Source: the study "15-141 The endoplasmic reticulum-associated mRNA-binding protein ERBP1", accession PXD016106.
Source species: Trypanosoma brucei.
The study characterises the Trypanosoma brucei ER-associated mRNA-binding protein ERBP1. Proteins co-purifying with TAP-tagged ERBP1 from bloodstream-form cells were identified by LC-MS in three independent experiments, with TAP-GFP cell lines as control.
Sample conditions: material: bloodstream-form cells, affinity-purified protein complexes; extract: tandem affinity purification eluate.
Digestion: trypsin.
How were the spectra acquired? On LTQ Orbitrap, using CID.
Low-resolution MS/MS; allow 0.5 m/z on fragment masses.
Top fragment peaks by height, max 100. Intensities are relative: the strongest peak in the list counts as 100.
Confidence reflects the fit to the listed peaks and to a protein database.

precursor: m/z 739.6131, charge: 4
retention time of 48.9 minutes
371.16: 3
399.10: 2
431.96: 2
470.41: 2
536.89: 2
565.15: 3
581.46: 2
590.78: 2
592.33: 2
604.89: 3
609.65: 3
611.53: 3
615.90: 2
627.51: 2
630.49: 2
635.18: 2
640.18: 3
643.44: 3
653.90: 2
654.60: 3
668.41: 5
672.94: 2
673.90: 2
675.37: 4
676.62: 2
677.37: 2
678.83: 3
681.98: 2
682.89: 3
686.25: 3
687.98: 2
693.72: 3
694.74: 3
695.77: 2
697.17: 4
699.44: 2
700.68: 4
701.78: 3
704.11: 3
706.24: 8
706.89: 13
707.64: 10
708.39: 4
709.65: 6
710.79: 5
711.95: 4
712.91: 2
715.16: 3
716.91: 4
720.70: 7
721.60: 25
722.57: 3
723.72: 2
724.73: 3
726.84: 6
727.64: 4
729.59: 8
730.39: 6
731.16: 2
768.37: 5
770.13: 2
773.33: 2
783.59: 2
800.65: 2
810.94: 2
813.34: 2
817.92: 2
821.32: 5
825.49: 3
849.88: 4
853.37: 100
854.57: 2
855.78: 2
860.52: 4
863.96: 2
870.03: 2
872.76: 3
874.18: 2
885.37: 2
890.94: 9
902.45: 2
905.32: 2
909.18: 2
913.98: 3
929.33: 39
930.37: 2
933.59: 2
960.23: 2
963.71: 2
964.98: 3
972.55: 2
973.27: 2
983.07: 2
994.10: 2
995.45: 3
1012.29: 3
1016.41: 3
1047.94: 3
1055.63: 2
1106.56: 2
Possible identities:
- GLDIPNVAHVIQYDLPKEM(ox)DDYTHR, good
PTMs: oxidation on M19; Mass error: +0.0 ppm; Share of listed intensity explained: 32%; Protein match: Probable eukaryotic initiation factor 4A (Tb09.211.3510, Q38DF6); Observed mass: 2954.423 Da
Labelled peaks: 853.37 y21+++, 890.94 y22+++, 929.33 y23+++